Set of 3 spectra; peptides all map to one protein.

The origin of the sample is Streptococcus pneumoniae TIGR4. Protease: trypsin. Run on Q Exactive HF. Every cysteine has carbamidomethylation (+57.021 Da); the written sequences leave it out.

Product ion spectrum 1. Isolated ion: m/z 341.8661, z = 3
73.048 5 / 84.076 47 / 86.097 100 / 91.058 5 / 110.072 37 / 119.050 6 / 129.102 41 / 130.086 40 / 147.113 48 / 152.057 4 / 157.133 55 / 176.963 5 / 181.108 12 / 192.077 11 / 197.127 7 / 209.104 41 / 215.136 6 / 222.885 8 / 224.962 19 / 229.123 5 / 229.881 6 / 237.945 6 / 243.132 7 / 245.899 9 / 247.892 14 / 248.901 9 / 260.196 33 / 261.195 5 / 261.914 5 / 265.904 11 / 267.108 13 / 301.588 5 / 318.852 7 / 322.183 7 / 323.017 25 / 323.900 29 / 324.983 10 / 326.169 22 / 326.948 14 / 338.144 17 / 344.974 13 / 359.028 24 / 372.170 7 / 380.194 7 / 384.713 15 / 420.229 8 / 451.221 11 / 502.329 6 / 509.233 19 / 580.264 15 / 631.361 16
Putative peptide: ALAHELELK
P(correct): 99%
Peak annotations:
73.048 5 = none / 84.076 47 = none / 86.097 100 = imm(L/I) / 91.058 5 = none / 110.072 37 = imm(H) / 119.050 6 = none / 129.102 41 = y1-H2O / 130.086 40 = y1-NH3 / 147.113 48 = y1 / 152.057 4 = none / 157.133 55 = a2 / 176.963 5 = none / 181.108 12 = internal-AH-CO / 192.077 11 = none / 197.127 7 = none / 209.104 41 = internal-AH / 215.136 6 = internal-EL-CO / 222.885 8 = none / 224.962 19 = none / 229.123 5 = none / 229.881 6 = none / 237.945 6 = none / 243.132 7 = internal-EL / 245.899 9 = none / 247.892 14 = none / 248.901 9 = none / 260.196 33 = y2 / 261.195 5 = none / 261.914 5 = none / 265.904 11 = none / 267.108 13 = internal-HE / 301.588 5 = none / 318.852 7 = none / 322.183 7 = internal-LAH / 323.017 25 = none / 323.900 29 = none / 324.983 10 = none / 326.169 22 = none / 326.948 14 = none / 338.144 17 = internal-AHE / 344.974 13 = none / 359.028 24 = none / 372.170 7 = none / 380.194 7 = none / 384.713 15 = y6(2+) / 420.229 8 = y7(2+) / 451.221 11 = none / 502.329 6 = y4 / 509.233 19 = internal-HELE / 580.264 15 = none / 631.361 16 = y5

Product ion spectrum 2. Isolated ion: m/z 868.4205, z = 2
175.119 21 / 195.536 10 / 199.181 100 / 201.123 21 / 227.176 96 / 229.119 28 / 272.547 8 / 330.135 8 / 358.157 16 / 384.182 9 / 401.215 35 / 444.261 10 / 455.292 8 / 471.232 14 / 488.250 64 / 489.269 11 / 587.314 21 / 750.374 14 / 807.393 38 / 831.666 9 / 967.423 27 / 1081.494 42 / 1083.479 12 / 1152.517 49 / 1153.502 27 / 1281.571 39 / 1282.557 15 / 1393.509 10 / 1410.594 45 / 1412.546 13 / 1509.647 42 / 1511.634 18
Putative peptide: IIVEEANCGYVSPER
P(correct): 99%
Peak annotations:
175.119 21 = y1 / 195.536 10 = none / 199.181 100 = a2 / 201.123 21 = internal-VE-CO / 227.176 96 = b2 / 229.119 28 = internal-VE / 272.547 8 = none / 330.135 8 = none / 358.157 16 = none / 384.182 9 = y3-NH3 / 401.215 35 = y3 / 444.261 10 = none / 455.292 8 = b4 / 471.232 14 = none / 488.250 64 = y4 / 489.269 11 = none / 587.314 21 = y5 / 750.374 14 = y6 / 807.393 38 = y7 / 831.666 9 = none / 967.423 27 = y8 / 1081.494 42 = y9 / 1083.479 12 = none / 1152.517 49 = y10 / 1153.502 27 = none / 1281.571 39 = y11 / 1282.557 15 = none / 1393.509 10 = none / 1410.594 45 = y12 / 1412.546 13 = none / 1509.647 42 = y13 / 1511.634 18 = none

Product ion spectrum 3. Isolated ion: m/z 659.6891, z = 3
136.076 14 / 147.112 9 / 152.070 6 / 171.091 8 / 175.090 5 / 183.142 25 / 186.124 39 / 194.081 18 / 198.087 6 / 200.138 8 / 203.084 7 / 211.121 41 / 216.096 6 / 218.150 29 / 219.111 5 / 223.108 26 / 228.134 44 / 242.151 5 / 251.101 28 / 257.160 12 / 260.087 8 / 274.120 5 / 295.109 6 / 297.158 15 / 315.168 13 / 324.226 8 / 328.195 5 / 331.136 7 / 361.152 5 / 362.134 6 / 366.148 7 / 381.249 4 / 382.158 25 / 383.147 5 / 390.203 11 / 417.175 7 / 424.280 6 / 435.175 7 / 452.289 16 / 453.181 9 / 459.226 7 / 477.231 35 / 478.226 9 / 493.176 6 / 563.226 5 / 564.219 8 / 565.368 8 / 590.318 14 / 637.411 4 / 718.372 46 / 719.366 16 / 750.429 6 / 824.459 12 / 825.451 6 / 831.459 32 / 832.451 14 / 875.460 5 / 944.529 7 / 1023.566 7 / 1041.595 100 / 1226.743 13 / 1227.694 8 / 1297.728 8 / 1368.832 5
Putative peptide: VQSYMAAGKPIIGAISGDAK
P(correct): 99%
Peak annotations:
136.076 14 = imm(Y) / 147.112 9 = y1 / 152.070 6 = none / 171.091 8 = none / 175.090 5 = internal-MA-CO / 183.142 25 = none / 186.124 39 = internal-GK / 194.081 18 = none / 198.087 6 = internal-QS-H2O / 200.138 8 = a2 / 203.084 7 = internal-MA / 211.121 41 = none / 216.096 6 = internal-QS / 218.150 29 = y2 / 219.111 5 = none / 223.108 26 = internal-SY-CO / 228.134 44 = b2 / 242.151 5 = internal-IGA / 251.101 28 = internal-SY / 257.160 12 = internal-AGK / 260.087 8 = internal-SGD / 274.120 5 = internal-MAA / 295.109 6 = internal-YM / 297.158 15 = b3-H2O / 315.168 13 = b3 / 324.226 8 = internal-PII / 328.195 5 = none / 331.136 7 = none / 361.152 5 = none / 362.134 6 = none / 366.148 7 = internal-YMA / 381.249 4 = internal-PIIG / 382.158 25 = none / 383.147 5 = none / 390.203 11 = y4 / 417.175 7 = none / 424.280 6 = none / 435.175 7 = none / 452.289 16 = internal-PIIGA / 453.181 9 = internal-SYMA / 459.226 7 = y5-H2O / 477.231 35 = y5 / 478.226 9 = b4 / 493.176 6 = none / 563.226 5 = none / 564.219 8 = none / 565.368 8 = internal-PIIGAI / 590.318 14 = y6 / 637.411 4 = none / 718.372 46 = y8 / 719.366 16 = none / 750.429 6 = y16(2+) / 824.459 12 = none / 825.451 6 = none / 831.459 32 = y9 / 832.451 14 = none / 875.460 5 = y18(2+) / 944.529 7 = y10 / 1023.566 7 = y11-H2O / 1041.595 100 = y11 / 1226.743 13 = none / 1227.694 8 = none / 1297.728 8 = y14 / 1368.832 5 = none

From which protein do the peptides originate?
Capsular polysaccharide biosynthesis protein Cps4F (cps4F, A0A0H2UNL7).

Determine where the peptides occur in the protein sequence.
ALAHELELK (271-279), VQSYMAAGKPIIGAISGDAK (320-339), IIVEEANCGYVSPER (340-354).

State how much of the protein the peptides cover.
The protein has 409 residues and they cover 44 of them (11%).